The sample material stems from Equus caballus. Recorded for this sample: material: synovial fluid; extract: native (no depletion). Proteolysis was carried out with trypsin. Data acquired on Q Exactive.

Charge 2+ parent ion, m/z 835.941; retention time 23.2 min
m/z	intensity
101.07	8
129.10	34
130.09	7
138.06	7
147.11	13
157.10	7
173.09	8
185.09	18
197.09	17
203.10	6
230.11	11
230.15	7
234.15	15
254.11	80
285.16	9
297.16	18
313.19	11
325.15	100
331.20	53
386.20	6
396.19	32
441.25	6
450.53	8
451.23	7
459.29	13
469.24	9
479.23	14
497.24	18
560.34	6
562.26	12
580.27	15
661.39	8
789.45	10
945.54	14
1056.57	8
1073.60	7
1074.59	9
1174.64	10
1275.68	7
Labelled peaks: immonium Q 101.07; y1-H2O 129.10; y1-NH3 130.09; y1 147.11; internal-GV 157.10; internal-AT 173.09; internal-PS 185.09; b2 197.09; internal-TT 203.10; internal-TQ 230.11; internal-TK 230.15; y2 234.15; b3 254.11; internal-QGV 285.16; a4 297.16; y3-H2O 313.19; b4 325.15; y3 331.20; internal-TQGV 386.20; b5 396.19; y4 459.29; a6 469.24; b6-H2O 479.23; b6 497.24; y5 560.34; b7-H2O 580.27; y6 661.39; y7 789.45; y9 945.54; y10-NH3 1056.57; y10 1073.60; y10 13C 1074.59; y11 1174.64; y12 1275.68
First choice: VN(-17.03)GAATTQGVQTTKPSK (75%)
Precursor neutral mass: 1669.867 Da